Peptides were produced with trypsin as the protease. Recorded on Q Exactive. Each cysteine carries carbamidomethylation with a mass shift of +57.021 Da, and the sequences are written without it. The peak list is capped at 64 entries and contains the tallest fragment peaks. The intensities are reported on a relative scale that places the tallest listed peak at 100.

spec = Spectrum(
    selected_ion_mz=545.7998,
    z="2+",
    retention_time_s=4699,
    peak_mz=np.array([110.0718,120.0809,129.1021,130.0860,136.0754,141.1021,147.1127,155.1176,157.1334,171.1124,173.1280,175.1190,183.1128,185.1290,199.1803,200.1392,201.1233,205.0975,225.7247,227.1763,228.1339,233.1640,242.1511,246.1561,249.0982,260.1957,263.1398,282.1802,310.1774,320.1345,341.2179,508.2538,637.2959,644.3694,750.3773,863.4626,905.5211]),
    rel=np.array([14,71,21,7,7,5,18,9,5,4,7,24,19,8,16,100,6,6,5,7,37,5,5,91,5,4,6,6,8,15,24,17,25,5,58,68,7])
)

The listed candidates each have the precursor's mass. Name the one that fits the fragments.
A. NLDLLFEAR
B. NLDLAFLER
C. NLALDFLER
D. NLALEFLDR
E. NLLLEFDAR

Candidate E.

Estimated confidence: 0.99
Identified fragments: 200.14 a2+, 246.16 y2+, 120.08 immonium F, 863.46 y7+, 750.38 y6+, 228.13 b2+, 637.30 y5+, 341.22 b3+, 175.12 y1+, 508.25 y4+, 199.18 int. LL-CO, 227.18 int. LL